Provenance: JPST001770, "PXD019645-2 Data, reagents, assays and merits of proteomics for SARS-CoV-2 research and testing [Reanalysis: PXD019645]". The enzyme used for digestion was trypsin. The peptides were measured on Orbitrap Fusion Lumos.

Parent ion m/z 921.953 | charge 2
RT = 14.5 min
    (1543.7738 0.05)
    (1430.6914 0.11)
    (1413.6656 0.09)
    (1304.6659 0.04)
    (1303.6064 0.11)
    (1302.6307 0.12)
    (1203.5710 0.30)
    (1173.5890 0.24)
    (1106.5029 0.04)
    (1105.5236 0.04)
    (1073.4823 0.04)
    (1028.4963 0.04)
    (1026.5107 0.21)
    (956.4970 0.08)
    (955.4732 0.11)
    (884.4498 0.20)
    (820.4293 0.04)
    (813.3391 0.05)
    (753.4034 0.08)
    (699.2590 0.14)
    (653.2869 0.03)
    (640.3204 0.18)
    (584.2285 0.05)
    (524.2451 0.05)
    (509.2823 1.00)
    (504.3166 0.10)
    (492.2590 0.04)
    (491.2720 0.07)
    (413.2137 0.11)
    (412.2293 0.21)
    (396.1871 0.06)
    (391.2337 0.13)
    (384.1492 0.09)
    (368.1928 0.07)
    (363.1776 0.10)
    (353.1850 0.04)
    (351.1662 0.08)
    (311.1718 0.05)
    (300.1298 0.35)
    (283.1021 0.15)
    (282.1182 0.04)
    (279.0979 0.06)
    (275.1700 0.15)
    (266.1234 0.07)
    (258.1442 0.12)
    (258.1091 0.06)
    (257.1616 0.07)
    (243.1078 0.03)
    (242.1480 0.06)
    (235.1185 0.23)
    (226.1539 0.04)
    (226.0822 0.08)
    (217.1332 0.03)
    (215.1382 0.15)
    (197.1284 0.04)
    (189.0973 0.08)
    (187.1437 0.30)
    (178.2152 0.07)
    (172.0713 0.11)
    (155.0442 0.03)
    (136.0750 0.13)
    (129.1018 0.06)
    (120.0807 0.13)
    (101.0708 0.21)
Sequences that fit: {"GNQLQEFAAMLMPHQK": "firm, 99%"}
Chemical formula: C80H127N23O23S2 | Calculated mass: 1841.8917 Da | Share of listed intensity explained: 69% | Bonds covered: 12 of 15 | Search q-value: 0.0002 | Observed mass: 1841.891 Da
Assignments:
101.0708 immonium Q
120.0807 immonium F
129.1018 y1-H2O
155.0442 b2-NH3
172.0713 b2
235.1185 int(PH)
242.1480 int(QL)
243.1078 int(NQ)
257.1616 y2-H2O
258.1091 int(QE)
258.1442 y2-NH3
266.1234 int(HQ)
275.1700 y2
282.1182 b3-H2O
283.1021 b3-NH3
300.1298 b3
363.1776 int(PHQ)
396.1871 b4-NH3
412.2293 y3
413.2137 b4
491.2720 y4-H2O
492.2590 y4-NH3
509.2823 y4
524.2451 b5-NH3
640.3204 y5
653.2869 b6-NH3
753.4034 y6
884.4498 y7
1026.5107 y9
1173.5890 y10
1203.5710 b11
1302.6307 y11
1413.6656 b13-H2O
1430.6914 y12
1543.7738 y13